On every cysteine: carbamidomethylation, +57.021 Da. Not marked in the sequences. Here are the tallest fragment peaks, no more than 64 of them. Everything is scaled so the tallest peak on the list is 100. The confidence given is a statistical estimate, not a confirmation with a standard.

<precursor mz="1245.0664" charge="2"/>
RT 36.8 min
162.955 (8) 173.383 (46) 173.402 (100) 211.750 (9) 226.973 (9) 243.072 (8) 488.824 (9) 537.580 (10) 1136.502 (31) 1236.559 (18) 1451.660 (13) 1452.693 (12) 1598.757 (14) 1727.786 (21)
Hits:
#1 QAYGGEGVEFTTLSDVDCGALGSR 60%
Measured neutral mass: 2488.118 Da
Assigned peaks:
1136.502  y11
1236.559  p-NH3++
1451.660  y14
1598.757  y15
1727.786  y16

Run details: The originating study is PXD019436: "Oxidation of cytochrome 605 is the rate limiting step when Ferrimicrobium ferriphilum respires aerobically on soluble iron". Material from Ferrimicrobium acidiphilum DSM 19497 was analysed. Sample details: run type: fraction series; strain: DSM 19497; material: cells; fraction: basic reverse phase fraction 08. Proteins were proteolysed with trypsin. MS2 spectra: HCD, acquired on Orbitrap Fusion.